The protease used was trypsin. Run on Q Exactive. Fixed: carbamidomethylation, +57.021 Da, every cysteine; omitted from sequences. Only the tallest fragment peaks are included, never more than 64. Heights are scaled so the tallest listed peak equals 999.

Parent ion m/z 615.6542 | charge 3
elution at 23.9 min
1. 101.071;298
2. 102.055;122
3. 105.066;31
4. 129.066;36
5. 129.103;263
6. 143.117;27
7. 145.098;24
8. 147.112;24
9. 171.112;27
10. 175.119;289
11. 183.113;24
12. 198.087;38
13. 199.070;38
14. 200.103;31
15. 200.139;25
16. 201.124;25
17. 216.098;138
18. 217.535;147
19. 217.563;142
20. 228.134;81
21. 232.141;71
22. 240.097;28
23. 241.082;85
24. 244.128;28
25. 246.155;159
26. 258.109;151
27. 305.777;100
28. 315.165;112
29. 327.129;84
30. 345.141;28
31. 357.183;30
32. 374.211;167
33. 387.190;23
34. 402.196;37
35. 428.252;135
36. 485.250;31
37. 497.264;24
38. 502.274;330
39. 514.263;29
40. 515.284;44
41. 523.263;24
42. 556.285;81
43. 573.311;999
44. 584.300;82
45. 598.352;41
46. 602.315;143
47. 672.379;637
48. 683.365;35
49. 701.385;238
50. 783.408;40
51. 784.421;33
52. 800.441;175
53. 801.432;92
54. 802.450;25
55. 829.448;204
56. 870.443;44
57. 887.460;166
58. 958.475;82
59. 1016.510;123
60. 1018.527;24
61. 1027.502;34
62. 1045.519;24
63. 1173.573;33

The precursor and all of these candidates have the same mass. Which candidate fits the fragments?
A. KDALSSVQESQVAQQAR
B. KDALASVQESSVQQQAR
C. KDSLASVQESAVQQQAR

A fits best.

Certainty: 0.99
Peak labels: Q immonium = 101.071, E immonium = 102.055, int(VA-CO) = 143.117, int(VA) = 171.112, y1 = 175.119, int(LS-H2O) = 183.113, int(SQ-H2O) = 198.087, int(AQ) = 200.103, int(VQ-CO) = 200.139, int(LS) = 201.124, int(SQ) = 216.098, int(VQ) = 228.134, int(QE-H2O) = 240.097, b2 = 244.128, y2 = 246.155, int(QE) = 258.109, b3 = 315.165, int(QES-H2O) = 327.129, int(QES) = 345.141, y3-NH3 = 357.183, y3 = 374.211, int(DALS) = 387.190, int(SSVQ) = 402.196, b4 = 428.252, y4-NH3 = 485.250, b5-H2O = 497.264, y4 = 502.274, b10-H2O 2+ = 514.263, b5 = 515.284, b10 2+ = 523.263, y5-NH3 = 556.285, y5 = 573.311, b6-H2O = 584.300, b6 = 602.315, y6 = 672.379, b7-H2O = 683.365, b7 = 701.385, y7-NH3 = 783.408, y7 = 800.441, b8 = 829.448, y8-NH3 = 870.443, y8 = 887.460, b9 = 958.475, y9 = 1016.510, b10-H2O = 1027.502, b10 = 1045.519, b11 = 1173.573